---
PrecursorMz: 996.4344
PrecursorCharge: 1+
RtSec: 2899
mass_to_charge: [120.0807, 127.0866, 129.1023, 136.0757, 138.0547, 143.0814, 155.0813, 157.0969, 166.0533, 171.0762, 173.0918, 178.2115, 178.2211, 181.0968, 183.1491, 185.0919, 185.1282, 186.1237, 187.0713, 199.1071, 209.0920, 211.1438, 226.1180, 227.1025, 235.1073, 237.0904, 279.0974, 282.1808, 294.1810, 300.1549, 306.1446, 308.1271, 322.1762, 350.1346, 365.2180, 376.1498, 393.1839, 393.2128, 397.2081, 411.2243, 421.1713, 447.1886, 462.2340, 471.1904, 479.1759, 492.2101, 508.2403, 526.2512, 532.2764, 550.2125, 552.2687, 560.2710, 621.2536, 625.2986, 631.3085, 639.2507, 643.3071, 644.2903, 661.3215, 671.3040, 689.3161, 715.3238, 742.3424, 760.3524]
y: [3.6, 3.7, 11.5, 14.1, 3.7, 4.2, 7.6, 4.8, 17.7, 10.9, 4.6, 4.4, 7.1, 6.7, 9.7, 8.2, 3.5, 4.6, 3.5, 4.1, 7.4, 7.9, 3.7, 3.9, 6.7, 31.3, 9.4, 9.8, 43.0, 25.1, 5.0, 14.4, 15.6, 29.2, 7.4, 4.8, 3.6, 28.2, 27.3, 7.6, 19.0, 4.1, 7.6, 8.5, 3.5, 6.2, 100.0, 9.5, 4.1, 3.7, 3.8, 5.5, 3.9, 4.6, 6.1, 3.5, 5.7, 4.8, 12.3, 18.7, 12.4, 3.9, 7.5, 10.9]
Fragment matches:
166.0533  y1
237.0904  y2
308.1271  y3
471.1904  y4
227.1025  b2
411.2243  b4
526.2512  b5
689.3161  b6
760.3524  b7
173.0918  y2-CH4SO
639.2507  y6-H2O
393.2128  b4-H2O
508.2403  b5-H2O
671.3040  b6-H2O
742.3424  b7-H2O
199.1071  a2
661.3215  a6
143.0814  AA internal
183.1491  PI-CO internal
185.1282  IA internal
187.0713  AD internal
211.1438  PI internal
235.1073  YA internal
279.0974  DY internal
282.1808  PIA internal
300.1549  IAD internal
306.1446  YAA internal
350.1346  ADY internal
397.2081  PIAD internal
421.1713  ADYA internal
560.2710  PIADY internal
631.3085  PIADYA internal
136.0757  Imm-Y
Best match: EPIADYAAM[+15.9949]
Reliability: 99%
Modifications: oxidation on M9; Calculated monoisotopic mass: 995.4270 Da; Mass error: +0.1 ppm; Intensity explained: 69%; Bonds covered: 6 of 8; Organism: Homo sapiens; Order taken from the database: E1-P2, I3-A4

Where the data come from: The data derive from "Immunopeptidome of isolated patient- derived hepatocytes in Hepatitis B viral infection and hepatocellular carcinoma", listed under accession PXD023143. The origin of the sample is Homo sapiens. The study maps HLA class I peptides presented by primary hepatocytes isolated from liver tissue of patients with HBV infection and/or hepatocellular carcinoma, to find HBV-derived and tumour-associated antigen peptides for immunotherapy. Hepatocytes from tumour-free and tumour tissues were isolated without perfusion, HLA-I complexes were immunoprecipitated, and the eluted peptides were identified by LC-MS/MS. Take into account that no protease digestion was applied to these peptides. Instrument: Orbitrap Fusion Lumos; fragmentation: HCD.